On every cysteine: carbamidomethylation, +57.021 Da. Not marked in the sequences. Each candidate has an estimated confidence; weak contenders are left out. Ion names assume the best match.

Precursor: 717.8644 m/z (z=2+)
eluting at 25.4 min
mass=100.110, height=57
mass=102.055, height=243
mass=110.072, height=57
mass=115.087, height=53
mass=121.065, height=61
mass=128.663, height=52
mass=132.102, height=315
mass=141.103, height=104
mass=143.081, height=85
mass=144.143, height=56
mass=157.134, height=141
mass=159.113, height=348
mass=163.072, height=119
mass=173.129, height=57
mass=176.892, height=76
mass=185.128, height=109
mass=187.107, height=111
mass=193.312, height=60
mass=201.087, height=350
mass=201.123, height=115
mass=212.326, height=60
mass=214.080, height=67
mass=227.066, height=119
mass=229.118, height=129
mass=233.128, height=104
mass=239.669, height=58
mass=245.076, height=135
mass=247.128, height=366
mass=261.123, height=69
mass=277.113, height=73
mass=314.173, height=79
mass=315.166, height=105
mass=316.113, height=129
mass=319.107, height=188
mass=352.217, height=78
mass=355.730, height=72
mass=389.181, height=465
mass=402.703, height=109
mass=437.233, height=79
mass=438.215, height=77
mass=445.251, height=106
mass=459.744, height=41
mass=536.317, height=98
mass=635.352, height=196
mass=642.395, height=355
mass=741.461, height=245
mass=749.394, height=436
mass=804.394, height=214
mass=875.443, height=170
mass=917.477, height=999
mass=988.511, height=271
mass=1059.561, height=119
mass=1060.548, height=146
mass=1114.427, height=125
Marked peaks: 917.48 [b10]; 749.39 [b8]; 247.13 [y2]; 132.10 [y1]; 988.51 [b11]; 102.06 [E immonium]; 635.35 [b6]; 157.13 [a2]; 316.11 [internal-AED]; 229.12 [y2-18]; 1059.56 [b12]; 185.13 [b2]; 314.17 [b3]; 110.07 [H immonium]
Possible peptides: {"LAELHAGGPAAAEDL": 0.99}
Mods: none
Molecular formula: C62H99N17O22
Theoretical neutral mass: 1433.7151 Da
Precursor error: -0.6 ppm
Share of listed intensity explained: 41%
Bonds covered: 9 of 14
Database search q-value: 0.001
Protein: Small ribosomal subunit protein eS1 (ACA1_220040, L8GQT3)
Organism: Acanthamoeba castellanii
Cleavage: one end was not made by the enzyme

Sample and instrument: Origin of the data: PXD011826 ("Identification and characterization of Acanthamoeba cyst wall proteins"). This sample is of Acanthamoeba castellanii str. Neff origin. Sample details: strain: Neff; material: purified mature cyst walls. Peptides were generated by digestion with trypsin.